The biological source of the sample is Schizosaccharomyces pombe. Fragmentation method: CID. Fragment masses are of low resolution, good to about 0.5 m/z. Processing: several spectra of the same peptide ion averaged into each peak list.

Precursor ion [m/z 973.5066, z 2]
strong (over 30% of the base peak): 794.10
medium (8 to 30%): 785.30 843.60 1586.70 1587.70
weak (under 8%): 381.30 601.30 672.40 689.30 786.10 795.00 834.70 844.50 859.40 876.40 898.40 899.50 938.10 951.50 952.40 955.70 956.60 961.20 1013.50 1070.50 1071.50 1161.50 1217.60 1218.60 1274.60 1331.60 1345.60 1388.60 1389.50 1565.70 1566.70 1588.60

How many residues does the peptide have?
18 amino acid residues.

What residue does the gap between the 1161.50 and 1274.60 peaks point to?
Subtraction gives 113.10, which matches the residue mass of leucine or isoleucine (L/I) (113.08).

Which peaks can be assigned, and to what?
y5 601.30, y6 672.40, y7 785.30, y15++ 794.10, y16++ 843.60, b8-NH3 859.40, b8 876.40, y8 898.40, y8 isotope 899.50, y10 1070.50, y10 isotope 1071.50, b11 1161.50, y11 1217.60, y11 isotope 1218.60, b12 1274.60, b13 1345.60, y13 1388.60, y13 isotope 1389.50, b15 1565.70, b15 isotope 1566.70, y15 1586.70, y15 isotope 1587.70

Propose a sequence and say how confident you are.
1. FIVPTGNFGDILAGYYAK (confidence 99%)

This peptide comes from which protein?
Threonine synthase (thrc, Q42598), residues 265 to 282.